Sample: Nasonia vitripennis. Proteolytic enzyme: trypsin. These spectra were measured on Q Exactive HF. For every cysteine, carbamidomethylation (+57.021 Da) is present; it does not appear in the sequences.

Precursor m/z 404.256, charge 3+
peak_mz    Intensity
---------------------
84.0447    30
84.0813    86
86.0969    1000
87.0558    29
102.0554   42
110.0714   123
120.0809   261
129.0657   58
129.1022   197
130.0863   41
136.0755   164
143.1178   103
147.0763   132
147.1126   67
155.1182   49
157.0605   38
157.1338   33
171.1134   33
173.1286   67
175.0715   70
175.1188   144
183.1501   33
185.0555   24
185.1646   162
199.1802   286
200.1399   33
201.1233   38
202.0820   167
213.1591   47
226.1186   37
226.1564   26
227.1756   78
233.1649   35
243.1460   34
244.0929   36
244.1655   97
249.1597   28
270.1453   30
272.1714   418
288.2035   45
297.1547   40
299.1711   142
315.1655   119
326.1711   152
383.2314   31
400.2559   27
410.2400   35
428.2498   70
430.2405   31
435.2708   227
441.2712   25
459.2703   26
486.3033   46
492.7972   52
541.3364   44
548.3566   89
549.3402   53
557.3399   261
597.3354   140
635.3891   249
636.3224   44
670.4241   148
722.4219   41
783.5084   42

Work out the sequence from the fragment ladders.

Precursor m/z = 404.256, charge = 3+, neutral mass = 1209.746 Da.

Series: y; read from: C-terminus; start: water plus a proton (19.018):
y1 147.1126: +128.0948 = K
y2 244.1655: +97.0529 = P
y4 486.3033: +242.1378 = a gap, perhaps E + L/I, or K + N
y5 557.3399: +71.0366 = A
y6 670.4241: +113.0842 = L/I
y7 783.5084: +113.0843 = L/I
Interval from the last y ion to the full peptide (MH+): 427.25 = an unresolved gap

With a proton (1.007) as the starting point, the b ladder from the N-terminus reads:
b2 227.1756: +226.1683 = a gap consistent with L/I + L/I
b4 428.2498: +201.0742 = a gap, perhaps N + S
b5 541.3364: +113.0866 = L/I

Reading, N- to C-terminus: {226.1683}{201.0742}LLA{242.1378}PK (unresolved stretches are given as masses). Any L could be I.

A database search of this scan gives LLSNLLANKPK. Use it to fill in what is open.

- LL: calculated 226.168, observed 226.1683
- SN: calculated 201.075, observed 201.0742
- NK: calculated 242.138, observed 242.1378
Peptide mass: 1209.745 Da (calculated).

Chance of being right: 99%
Labelled peaks: y1 (147.1126); y2 (244.1655); y4 (486.3033); y5 (557.3399); y6 (670.4241); y7 (783.5084); y9++ (492.7972); y10++ (549.3402); b2 (227.1756); b4 (428.2498); b5 (541.3364); y1-H2O (129.1022); y1-NH3 (130.0863); y2-H2O (226.1564); b4-H2O (410.2400); a2 (199.1802); a4 (400.2559); internal LSN-H2O (297.1547); internal LAN (299.1711); internal LSN (315.1655); imm. K-NH3 (84.0813); imm. L/I (86.0969); imm. N (87.0558)